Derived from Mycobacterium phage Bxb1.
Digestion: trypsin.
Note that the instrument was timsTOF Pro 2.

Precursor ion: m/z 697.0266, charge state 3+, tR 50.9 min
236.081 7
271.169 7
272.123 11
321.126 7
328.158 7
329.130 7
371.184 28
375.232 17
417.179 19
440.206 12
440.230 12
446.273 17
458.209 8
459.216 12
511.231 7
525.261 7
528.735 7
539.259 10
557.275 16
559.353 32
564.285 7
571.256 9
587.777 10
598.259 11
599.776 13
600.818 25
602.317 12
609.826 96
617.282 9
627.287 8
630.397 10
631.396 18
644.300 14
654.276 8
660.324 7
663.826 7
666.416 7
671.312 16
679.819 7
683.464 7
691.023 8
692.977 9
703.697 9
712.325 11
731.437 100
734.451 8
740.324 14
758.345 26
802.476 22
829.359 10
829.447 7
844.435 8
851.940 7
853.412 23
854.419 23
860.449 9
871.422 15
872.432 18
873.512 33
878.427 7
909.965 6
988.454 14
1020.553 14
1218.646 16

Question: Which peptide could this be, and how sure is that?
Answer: AAEVWNSIPTM[+15.9949]AATAIASIR, 0.99

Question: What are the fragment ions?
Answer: b3 272.123, y3 375.232, internal PTM[+15.9949]A 417.179, y4 446.273, b5-H2O 539.259, b5 557.275, y5 559.353, y12-H2O(2+) 600.818, y12(2+) 609.826, y6 630.397, b6 671.312, prec-H2O(3+) 691.023, y7 731.437, b7 758.345, y8 802.476, b8-H2O 853.412, b8-H2O M+1 854.419, b8 871.422, y9 873.512, y10 1020.553, y12 1218.646

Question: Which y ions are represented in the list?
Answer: y3, y4, y5, y6, y7, y8, y9, y10 and y12.